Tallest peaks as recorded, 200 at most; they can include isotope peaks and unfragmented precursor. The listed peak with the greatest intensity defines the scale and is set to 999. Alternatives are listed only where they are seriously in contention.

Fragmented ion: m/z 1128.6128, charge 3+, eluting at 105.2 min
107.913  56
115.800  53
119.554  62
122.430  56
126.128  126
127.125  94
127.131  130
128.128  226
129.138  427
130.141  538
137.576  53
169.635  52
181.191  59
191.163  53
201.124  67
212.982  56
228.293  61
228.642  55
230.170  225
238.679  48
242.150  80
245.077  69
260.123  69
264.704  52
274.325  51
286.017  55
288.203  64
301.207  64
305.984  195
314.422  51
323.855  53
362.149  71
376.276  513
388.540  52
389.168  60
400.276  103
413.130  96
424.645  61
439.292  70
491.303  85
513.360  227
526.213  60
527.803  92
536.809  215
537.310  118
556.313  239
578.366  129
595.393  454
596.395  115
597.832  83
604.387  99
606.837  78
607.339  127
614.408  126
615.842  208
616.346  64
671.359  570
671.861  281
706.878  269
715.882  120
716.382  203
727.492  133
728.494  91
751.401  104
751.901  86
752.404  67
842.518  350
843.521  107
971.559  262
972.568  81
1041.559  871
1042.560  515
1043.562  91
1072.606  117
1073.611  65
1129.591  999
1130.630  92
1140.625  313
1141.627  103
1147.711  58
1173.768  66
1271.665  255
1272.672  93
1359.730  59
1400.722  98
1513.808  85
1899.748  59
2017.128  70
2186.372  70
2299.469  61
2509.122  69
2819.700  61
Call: [+229.1629]-AVLTIDETGTEAAAVTVLQMVPMSMPPILR, 90%
Modified residues: a TMT 6/10/11-plex tag on the N-terminus; Theoretical neutral mass: 3382.8117 Da; Mass error: +1.4 ppm; Bond coverage: 14 of 29; From protein: Alpha-1-antitrypsin 1-1 (Serpina1a, P07758); Protein positions: 355-384; Organism: Mus musculus; Measured neutral mass: 3382.817 Da
Peak annotations: 126.128 tag reporter, 127.125 tag reporter, 127.131 tag reporter, 128.128 tag reporter, 129.138 tag reporter, 130.141 tag reporter, 230.170 cleaved tag, 242.150 internal-AAV, 260.123 internal-TGT, 288.203 y(2), 301.207 b(1), 389.168 internal-ETGT, 400.276 b(2), 513.360 b(3), 578.366 y(5)-NH3, 595.393 y(5), 596.395 y(5) 13C, 614.408 b(4), 727.492 b(5), 728.494 b(5) 13C, 842.518 b(6), 843.521 b(6) 13C, 971.559 b(7), 972.568 b(7) 13C, 1041.559 y(9), 1042.560 y(9) 13C, 1043.562 y(9) 13C2, 1072.606 b(8), 1073.611 b(8) 13C, 1140.625 y(10), 1141.627 y(10) 13C, 1271.665 y(11), 1272.672 y(11) 13C, 1359.730 b(11)

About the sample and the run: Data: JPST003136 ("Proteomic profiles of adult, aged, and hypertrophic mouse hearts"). Taxonomy: Mus musculus. The sample: strain: C57BL/6J; material: heart left ventricle. Protease: trypsin. Peptides were fragmented with HCD and the spectra were recorded on Q Exactive.